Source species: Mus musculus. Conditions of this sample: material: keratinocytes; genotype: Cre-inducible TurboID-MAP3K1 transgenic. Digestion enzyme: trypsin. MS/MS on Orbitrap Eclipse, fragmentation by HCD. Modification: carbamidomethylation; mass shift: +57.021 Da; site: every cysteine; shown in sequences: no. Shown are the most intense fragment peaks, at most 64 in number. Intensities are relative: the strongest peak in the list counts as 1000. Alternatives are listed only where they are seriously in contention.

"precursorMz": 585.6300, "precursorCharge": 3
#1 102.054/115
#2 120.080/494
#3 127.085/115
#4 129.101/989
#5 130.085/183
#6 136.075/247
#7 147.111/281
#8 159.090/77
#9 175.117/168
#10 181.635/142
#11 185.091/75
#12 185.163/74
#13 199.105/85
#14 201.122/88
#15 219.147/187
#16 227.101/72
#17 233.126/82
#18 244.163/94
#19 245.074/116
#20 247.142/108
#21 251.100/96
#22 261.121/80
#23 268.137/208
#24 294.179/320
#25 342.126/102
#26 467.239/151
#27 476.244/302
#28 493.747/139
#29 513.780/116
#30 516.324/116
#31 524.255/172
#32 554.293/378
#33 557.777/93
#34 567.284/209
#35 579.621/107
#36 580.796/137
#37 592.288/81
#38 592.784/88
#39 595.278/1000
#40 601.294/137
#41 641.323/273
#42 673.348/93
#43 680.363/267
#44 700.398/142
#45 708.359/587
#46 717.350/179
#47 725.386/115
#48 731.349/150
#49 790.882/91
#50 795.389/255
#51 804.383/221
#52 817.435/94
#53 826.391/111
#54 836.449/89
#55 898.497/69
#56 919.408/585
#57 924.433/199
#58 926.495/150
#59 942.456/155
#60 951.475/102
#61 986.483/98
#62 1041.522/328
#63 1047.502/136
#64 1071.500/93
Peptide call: [-17.0265]-QRPTEIKDYSPYFK
Conf.: confident, 99%
Molecular formula: C82H119N19O24
Calculated mass: 1753.8675 Da
Share of listed intensity explained: 68%
Backbone bonds with an ion: 9 of 13
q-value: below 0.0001
Neutral mass: 1753.868 Da
Residues whose order the peaks leave open: Q1-R2, P3-E5, P11-Y12
Peak assignments: imm E at 102.054, imm F at 120.080, y1-H2O at 129.101, y1-NH3 at 130.085, imm Y at 136.075, y1 at 147.111, int. SP at 185.091, int. PT at 199.105, int. PY-CO at 233.126, int. YS at 251.100, int. PY at 261.121, b2 at 268.137, y2 at 294.179, b8-H2O(2+) at 467.239, b8(2+) at 476.244, y8(2+) at 524.255, y4 at 554.293, b9(2+) at 557.777, a5 at 567.284, precursor-H2O(3+) at 579.621, y9(2+) at 580.796, b10-H2O(2+) at 592.288, b5 at 595.278, b10(2+) at 601.294, y5 at 641.323, a6 at 680.363, b6 at 708.359, b12(2+) at 731.349, y6 at 804.383, b7 at 836.449, y7 at 919.408, b8 at 951.475, y8 at 1047.502